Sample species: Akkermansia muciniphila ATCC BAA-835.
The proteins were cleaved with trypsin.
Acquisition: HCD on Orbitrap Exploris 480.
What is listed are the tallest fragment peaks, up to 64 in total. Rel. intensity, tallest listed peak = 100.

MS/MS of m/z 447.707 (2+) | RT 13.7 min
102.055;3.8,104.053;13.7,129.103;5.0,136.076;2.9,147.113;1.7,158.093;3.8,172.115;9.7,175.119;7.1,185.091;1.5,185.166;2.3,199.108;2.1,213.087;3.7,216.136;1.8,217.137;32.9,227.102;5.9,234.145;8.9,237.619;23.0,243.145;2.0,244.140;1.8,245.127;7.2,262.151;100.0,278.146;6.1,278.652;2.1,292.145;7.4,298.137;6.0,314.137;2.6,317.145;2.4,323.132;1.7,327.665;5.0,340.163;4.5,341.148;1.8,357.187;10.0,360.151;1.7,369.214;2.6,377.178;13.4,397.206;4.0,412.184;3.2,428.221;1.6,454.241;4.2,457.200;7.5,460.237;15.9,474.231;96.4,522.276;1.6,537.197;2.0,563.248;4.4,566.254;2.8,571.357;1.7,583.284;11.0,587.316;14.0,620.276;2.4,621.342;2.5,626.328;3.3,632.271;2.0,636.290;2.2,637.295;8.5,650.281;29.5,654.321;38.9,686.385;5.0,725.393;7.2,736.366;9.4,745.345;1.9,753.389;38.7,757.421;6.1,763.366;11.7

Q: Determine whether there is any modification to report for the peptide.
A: No, none.

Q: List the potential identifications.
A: MLSCPESK
Chance of being right: 0.99
Alternative assignments: n/a

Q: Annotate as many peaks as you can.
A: 217.137 a2 | 650.281 y6 | 460.237 y4 | 104.053 immonium M | 763.366 y7 | 234.145 y2 | 129.103 y1-H2O | 563.248 y5 | 102.055 immonium E | 314.137 int(PES) | 632.271 y6-H2O | 216.136 y2-H2O | 147.113 y1
Looks chimeric with: KNNPEAVIPDSR, 3+, precursor 447.24. Ions: 175.119 y1 | 243.145 b2 | 262.151 y2 | 357.187 b3 | 377.178 y3 | 454.241 b4 | 474.231 y4 | 583.284 b5 | 587.316 y5 | 654.321 b6 | 686.385 y6 | 753.389 b7 | 757.421 y7